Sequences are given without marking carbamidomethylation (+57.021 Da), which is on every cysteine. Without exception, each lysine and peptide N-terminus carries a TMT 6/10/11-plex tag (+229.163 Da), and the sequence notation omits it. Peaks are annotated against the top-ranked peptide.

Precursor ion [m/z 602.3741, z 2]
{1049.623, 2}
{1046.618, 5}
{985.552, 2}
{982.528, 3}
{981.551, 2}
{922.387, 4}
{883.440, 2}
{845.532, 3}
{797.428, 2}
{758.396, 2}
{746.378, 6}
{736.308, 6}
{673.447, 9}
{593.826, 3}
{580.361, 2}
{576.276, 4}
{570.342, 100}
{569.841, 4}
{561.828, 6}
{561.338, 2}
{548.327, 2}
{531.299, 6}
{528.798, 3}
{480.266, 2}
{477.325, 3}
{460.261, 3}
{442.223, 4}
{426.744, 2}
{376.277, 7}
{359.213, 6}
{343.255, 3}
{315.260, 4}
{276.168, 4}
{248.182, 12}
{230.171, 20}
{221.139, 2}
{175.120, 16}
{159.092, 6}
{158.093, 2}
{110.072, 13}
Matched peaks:
mz,ion
230.171,intact tag
359.213,b1+
376.277,y1+
460.261,b2+
477.325,y2+
531.299,b3+
673.447,y4+
845.532,y6+
First choice: ETAPVTK (0.90)
Modified residues: only the fixed ones
Molecular formula: C48[13C]8H96N10[15N]2O16
Monoisotopic mass: 1202.7276 Da
Mass error: +5.0 ppm
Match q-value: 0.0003
Species: Oceanidesulfovibrio marinus

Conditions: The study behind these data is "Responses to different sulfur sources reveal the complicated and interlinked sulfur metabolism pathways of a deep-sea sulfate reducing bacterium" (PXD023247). The specimen is from Oceanidesulfovibrio marinus. The sample: run type: fraction series; strain: CS1; material: cells. Digestion was done with trypsin. Acquisition details: instrument Q Exactive Plus, fragmentation HCD.